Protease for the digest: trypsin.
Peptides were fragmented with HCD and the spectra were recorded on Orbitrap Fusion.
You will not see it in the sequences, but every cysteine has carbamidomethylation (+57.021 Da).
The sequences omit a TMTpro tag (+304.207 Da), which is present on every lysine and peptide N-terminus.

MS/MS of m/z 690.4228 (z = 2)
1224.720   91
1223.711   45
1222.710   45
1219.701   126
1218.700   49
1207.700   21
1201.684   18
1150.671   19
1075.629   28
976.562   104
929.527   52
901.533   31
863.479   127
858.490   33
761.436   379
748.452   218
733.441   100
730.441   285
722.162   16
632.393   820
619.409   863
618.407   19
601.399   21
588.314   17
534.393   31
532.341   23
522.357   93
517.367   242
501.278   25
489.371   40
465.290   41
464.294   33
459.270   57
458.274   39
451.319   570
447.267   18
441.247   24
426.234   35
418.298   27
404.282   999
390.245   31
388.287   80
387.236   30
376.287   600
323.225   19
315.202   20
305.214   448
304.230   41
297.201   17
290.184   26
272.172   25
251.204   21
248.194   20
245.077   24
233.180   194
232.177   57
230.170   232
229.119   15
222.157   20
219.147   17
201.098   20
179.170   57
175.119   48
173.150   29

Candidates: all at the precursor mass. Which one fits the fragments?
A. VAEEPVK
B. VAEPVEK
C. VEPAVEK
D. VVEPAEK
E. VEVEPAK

Select E (VEVEPAK). Count the b and y ions that match: 4 for A, 4 for B, 4 for C, 6 for D and 10 for E.

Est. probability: 95%
Annotated peaks: 451.319 -> y1, 522.357 -> y2, 619.409 -> y3, 748.452 -> y4, 976.562 -> y6, 404.282 -> b1, 632.393 -> b3, 761.436 -> b4, 858.490 -> b5, 929.527 -> b6, 601.399 -> y3-18, 730.441 -> y4-18, 376.287 -> a1, 733.441 -> a4, 901.533 -> a6, 229.119 -> int. EV, 305.214 -> whole tag